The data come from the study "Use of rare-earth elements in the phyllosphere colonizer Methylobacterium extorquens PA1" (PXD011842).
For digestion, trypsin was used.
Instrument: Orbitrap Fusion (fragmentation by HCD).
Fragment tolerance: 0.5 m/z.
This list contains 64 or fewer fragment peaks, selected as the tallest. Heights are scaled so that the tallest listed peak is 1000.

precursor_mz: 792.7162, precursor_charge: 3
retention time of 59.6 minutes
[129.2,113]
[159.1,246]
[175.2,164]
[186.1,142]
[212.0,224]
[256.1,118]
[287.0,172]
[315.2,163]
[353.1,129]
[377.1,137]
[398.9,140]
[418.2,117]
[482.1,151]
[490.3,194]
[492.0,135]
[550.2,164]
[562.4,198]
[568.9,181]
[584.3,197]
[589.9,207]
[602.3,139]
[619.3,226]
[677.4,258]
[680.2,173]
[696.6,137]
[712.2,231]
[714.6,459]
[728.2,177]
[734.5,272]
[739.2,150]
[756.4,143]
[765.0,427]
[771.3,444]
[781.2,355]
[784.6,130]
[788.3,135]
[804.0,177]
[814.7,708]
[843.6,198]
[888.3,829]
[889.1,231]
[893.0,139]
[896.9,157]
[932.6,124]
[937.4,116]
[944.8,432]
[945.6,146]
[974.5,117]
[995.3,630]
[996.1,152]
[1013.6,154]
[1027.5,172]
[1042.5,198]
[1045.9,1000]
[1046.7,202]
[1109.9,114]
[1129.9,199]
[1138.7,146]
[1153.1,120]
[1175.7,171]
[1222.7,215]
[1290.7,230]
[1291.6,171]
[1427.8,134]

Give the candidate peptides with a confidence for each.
{"TGQTTIFVTHDQDEALELSDR": "confident, 99%"}

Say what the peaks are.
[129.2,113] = ?
[159.1,246] = b2
[175.2,164] = y1
[186.1,142] = ?
[212.0,224] = ?
[256.1,118] = ?
[287.0,172] = ?
[315.2,163] = ?
[353.1,129] = ?
[377.1,137] = y3
[398.9,140] = ?
[418.2,117] = ?
[482.1,151] = ?
[490.3,194] = y4
[492.0,135] = ?
[550.2,164] = ?
[562.4,198] = ?
[568.9,181] = ?
[584.3,197] = b6-H2O
[589.9,207] = ?
[602.3,139] = b6 or y5-NH3
[619.3,226] = y5
[677.4,258] = ?
[680.2,173] = ?
[696.6,137] = ?
[712.2,231] = ?
[714.6,459] = y12++
[728.2,177] = ?
[734.5,272] = ?
[739.2,150] = ?
[756.4,143] = ?
[765.0,427] = y13++
[771.3,444] = ?
[781.2,355] = ?
[784.6,130] = ?
[788.3,135] = ?
[804.0,177] = ?
[814.7,708] = y14++
[843.6,198] = ?
[888.3,829] = y15++
[889.1,231] = ?
[893.0,139] = ?
[896.9,157] = ?
[932.6,124] = y8
[937.4,116] = ?
[944.8,432] = y16++
[945.6,146] = ?
[974.5,117] = ?
[995.3,630] = y17++
[996.1,152] = ?
[1013.6,154] = ?
[1027.5,172] = ?
[1042.5,198] = ?
[1045.9,1000] = y18++
[1046.7,202] = ?
[1109.9,114] = y19++
[1129.9,199] = ?
[1138.7,146] = ?
[1153.1,120] = ?
[1175.7,171] = y10
[1222.7,215] = ?
[1290.7,230] = y11
[1291.6,171] = y11 iso1
[1427.8,134] = y12

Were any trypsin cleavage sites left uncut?
No missed sites.

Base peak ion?
The peak at m/z 1045.9 comes from y18++, that is, the last 18 residues (TTIFVTHDQDEALELSDR), charge 2+.

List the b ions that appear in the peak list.
b2.